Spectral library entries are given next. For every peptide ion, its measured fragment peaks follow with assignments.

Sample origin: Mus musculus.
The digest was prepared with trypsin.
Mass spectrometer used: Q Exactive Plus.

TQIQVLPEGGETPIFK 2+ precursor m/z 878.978
182.080	5	?
183.148	6	?
195.076	7	?
200.138	8	?
201.122	5	?
211.143	6	?
212.101	4	b2-H2O
215.138	4	?
221.128	12	?
228.133	5	?
230.113	69	b2
242.149	19	?
249.122	5	?
283.127	11	?
294.180	8	y2
325.187	5	b3-H2O
332.160	5	?
341.217	20	int IQV
343.195	17	b3
353.182	4	?
360.222	4	?
442.265	5	?
453.249	5	b4-H2O
471.256	13	b4
504.316	23	y4
512.272	7	?
535.284	4	?
552.311	6	b5-H2O
553.301	10	b5-NH3
570.323	16	b5
605.362	5	y5
606.371	7	?
647.848	9	?
666.394	5	?
667.392	5	?
682.371	9	?
779.428	22	?
782.373	5	?
848.451	8	y8
849.450	11	?
912.459	5	?
929.439	5	?
978.540	6	?
993.561	9	?
1057.523	6	y10-NH3
1058.542	6	?
1074.543	37	y10
1075.546	100	?
1132.581	6	?
1187.627	10	y11
1188.631	33	?
1189.633	48	?
1209.615	5	?
1287.704	12	?
1288.696	22	?
1294.683	6	?
1395.690	5	?
1398.725	6	?
1399.733	11	?
1415.742	6	?
1416.759	10	?
1458.668	5	?
1529.833	12	?
1656.745	4	?
Estimated confidence: 99%

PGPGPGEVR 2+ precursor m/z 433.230
70.029	2	?
70.066	100	Imm-P
72.081	25	Imm-V
74.061	4	?
75.000	2	?
84.045	5	Imm-E-H2O
84.081	19	?
86.097	59	?
87.056	2	?
88.040	5	?
97.490	2	?
98.984	67	?
101.071	4	?
102.055	4	Imm-E
104.053	2	?
110.071	16	?
112.087	2	Imm-R-NH3
115.087	1	?
120.081	5	?
127.087	15	a2
129.102	20	?
130.086	4	?
133.061	18	?
136.076	10	?
146.060	1	?
147.112	6	?
155.081	29	b2
158.092	4	y1-NH3
159.113	2	?
169.097	2	?
173.128	5	?
175.119	16	y1
187.107	6	?
201.123	6	int EV-CO
208.953	11	?
209.139	4	?
210.950	21	?
212.102	4	int GPG
229.116	2	int EV
230.121	2	?
234.145	8	?
246.144	12	?
247.148	12	?
274.187	11	y2
279.155	20	y5²⁺
282.181	4	?
283.184	10	?
307.668	3	y6²⁺
309.156	5	b4
320.920	4	?
322.916	2	?
334.181	4	?
356.192	41	y7²⁺
367.182	2	?
375.698	7	y8-H2O²⁺
384.703	8	y8²⁺
424.225	2	prec-H2O²⁺
460.250	3	y4
482.727	3	?
557.302	20	y5
614.324	26	y6
629.353	2	?
711.379	13	y7
768.398	23	y8
Estimated confidence: 99%

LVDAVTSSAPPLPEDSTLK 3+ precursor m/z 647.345
136.076	30	?
147.113	22	y1
157.097	5	?
159.092	6	?
171.077	4	?
175.118	6	?
183.149	8	?
185.092	6	?
185.164	30	a2
187.144	6	int TL-CO
198.123	4	?
199.181	8	?
200.103	5	?
201.123	26	int VT
213.086	5	?
213.160	16	b2
215.139	4	int TL
216.135	5	?
217.135	9	?
219.150	5	?
225.122	4	?
229.118	22	?
231.170	19	?
240.096	13	?
248.973	4	?
258.109	5	?
260.195	6	y2
277.156	5	?
284.159	4	?
286.139	15	int VDA
308.198	7	int PPL
328.185	5	b3
333.192	5	?
337.152	6	?
342.126	5	int PED
355.162	6	?
395.201	16	y7²⁺
399.224	17	b4
400.220	24	?
413.717	5	?
417.173	4	?
432.191	9	?
469.250	6	?
486.259	6	?
494.184	4	?
498.293	7	b5
512.200	6	?
548.796	67	y10²⁺
563.301	6	y5
574.287	5	?
625.279	8	?
650.347	5	?
737.384	6	?
746.330	17	?
778.303	8	?
789.397	100	y7
826.435	5	b9-H2O
829.386	27	?
830.404	8	?
841.900	6	?
902.477	8	y8
999.538	44	y9
1096.593	44	y10
1793.575	5	?
Estimated confidence: 99%

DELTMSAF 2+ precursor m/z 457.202
86.097	10	Imm-L/I
88.040	1	a1
102.055	1	Imm-E
104.053	9	Imm-M
120.081	100	Imm-F
131.081	4	int SA-CO
149.059	2	?
157.098	1	?
159.076	5	int SA
166.086	98	y1
181.060	4	?
191.117	1	?
197.128	2	int LT-H2O
199.070	4	?
201.068	1	?
205.101	5	int TM-CO
215.083	1	int TM-H2O
215.139	7	int LT
217.081	16	a2
225.124	1	int EL-H2O
233.095	5	int TM
237.123	10	y2
243.135	1	int EL
245.076	34	b2
272.106	1	?
302.117	6	?
308.159	1	?
326.172	4	int ELT-H2O
330.169	1	?
344.180	1	int ELT
358.160	12	b3
367.126	1	?
385.134	2	?
396.177	1	?
423.184	1	?
441.198	13	b4-H2O
459.209	8	b4
467.207	1	?
498.220	1	?
528.229	1	?
572.235	1	b5-H2O
Estimated confidence: 95%

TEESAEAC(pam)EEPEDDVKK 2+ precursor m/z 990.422
147.112	8	y1
159.076	7	int SA
201.086	10	int AE
203.102	29	a2
213.087	5	b2-H2O
224.102	4	?
231.097	50	b2
237.133	14	?
259.092	4	int EE
270.108	12	int ESA-H2O
275.207	16	y2
288.119	11	int ESA
332.208	5	?
342.129	10	b3-H2O
353.144	7	?
360.139	29	b3
371.157	8	?
374.275	13	y3
399.150	9	?
411.151	4	?
429.161	14	b4-H2O
433.140	12	int C(pam)EE
447.172	11	b4
457.155	18	int PEDD
482.187	17	?
489.303	21	y4
500.195	16	b5-H2O
518.208	7	b5
520.288	10	?
538.292	6	?
541.306	9	?
556.227	14	int PEDDV
604.328	16	y5
629.237	17	b6-H2O
633.370	17	?
642.351	22	?
647.250	13	b6
651.377	13	?
684.318	15	int PEDDVK
700.277	14	b7-H2O
718.289	10	b7
755.438	41	?
810.856	4	y14²⁺
811.355	8	y14²⁺ isotope
812.414	7	y7-H2O
830.424	100	y7
837.445	18	?
850.447	7	?
855.455	7	?
875.373	7	y15²⁺
941.448	13	y8-H2O
959.462	30	y8
973.553	16	?
981.915	9	prec-NH3²⁺
1070.501	9	y9-H2O
1088.508	30	y9
1262.553	69	y10
1333.595	66	y11
1444.626	12	y12-H2O
1462.628	36	y12
1533.655	13	?
1534.699	15	?
1620.699	17	y14
1749.748	4	y15
Estimated confidence: 90%

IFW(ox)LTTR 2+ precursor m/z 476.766
69.070	3	?
70.066	23	?
72.081	52	?
74.061	3	Imm-T
84.045	6	?
84.081	10	?
86.097	100	Imm-L/I
87.055	2	?
88.040	5	?
89.060	5	?
97.065	6	?
99.044	2	?
101.071	2	?
102.055	2	?
104.053	4	?
109.065	2	?
110.071	15	?
113.060	2	?
115.075	2	?
120.081	61	Imm-F
123.080	2	?
129.102	9	?
130.065	5	?
130.086	6	?
136.075	8	?
147.112	8	?
158.092	3	y1-NH3
169.085	8	?
169.134	2	?
175.086	32	?
175.118	14	y1
183.101	2	?
197.128	2	?
201.123	5	?
204.133	2	?
233.164	31	a2
261.159	9	b2
271.102	2	?
288.169	7	int W(ox)L-CO
303.178	6	?
316.164	6	int W(ox)L
322.153	2	int FW(ox)-CO
324.145	6	?
333.121	2	?
337.683	14	y5-H2O²⁺
346.689	2	y5²⁺
350.149	3	int FW(ox)
360.189	2	y3-NH3
377.213	14	y3
405.143	6	?
418.202	2	?
423.199	2	?
451.227	2	?
456.317	3	?
463.230	2	b3
490.296	32	y4
520.315	5	?
532.249	3	?
568.265	2	?
631.312	2	?
648.338	2	?
692.371	45	y5
693.361	9	?
839.435	14	y6
Estimated confidence: 90%